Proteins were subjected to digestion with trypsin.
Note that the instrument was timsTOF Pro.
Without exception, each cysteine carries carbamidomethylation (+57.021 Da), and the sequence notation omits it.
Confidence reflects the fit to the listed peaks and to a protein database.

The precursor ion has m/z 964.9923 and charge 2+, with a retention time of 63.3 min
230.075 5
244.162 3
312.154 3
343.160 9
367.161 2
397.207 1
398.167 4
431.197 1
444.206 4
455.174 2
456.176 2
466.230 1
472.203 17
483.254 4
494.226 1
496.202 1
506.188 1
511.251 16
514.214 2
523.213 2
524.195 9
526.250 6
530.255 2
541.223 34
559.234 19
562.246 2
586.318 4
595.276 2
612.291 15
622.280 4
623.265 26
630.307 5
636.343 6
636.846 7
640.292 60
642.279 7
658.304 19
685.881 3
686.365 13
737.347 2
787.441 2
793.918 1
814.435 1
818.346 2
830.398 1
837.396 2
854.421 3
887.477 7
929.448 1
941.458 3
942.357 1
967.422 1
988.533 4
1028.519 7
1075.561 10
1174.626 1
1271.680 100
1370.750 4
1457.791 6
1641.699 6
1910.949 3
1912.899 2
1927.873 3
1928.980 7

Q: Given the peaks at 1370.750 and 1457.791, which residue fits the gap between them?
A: Peak-to-peak difference 87.041; matches serine (S), residue mass 87.032.

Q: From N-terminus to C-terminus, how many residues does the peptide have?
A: 18 residues in total.

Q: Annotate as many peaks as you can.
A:
mz,ion
244.162,y2
586.318,y5
887.477,y8
988.533,y9
1075.561,y10
1174.626,y11
1271.680,y12
636.343,y12^2
1370.750,y13
685.881,y13^2
1457.791,y14
793.918,y15^2
230.075,b2
343.160,b3
472.203,b4
559.234,b5
658.304,b6
854.421,b8
941.458,b9
455.174,b4-NH3
541.223,b5-H2O
640.292,b6-H2O
737.347,b7-H2O
837.396,b8-NH3
444.206,a4
630.307,a6
1928.980,precursor
312.154,DVP internal
636.846,y12^2 iso1

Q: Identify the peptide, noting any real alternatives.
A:
* DNLESVPVSTTVTQDVPK, confident, 99%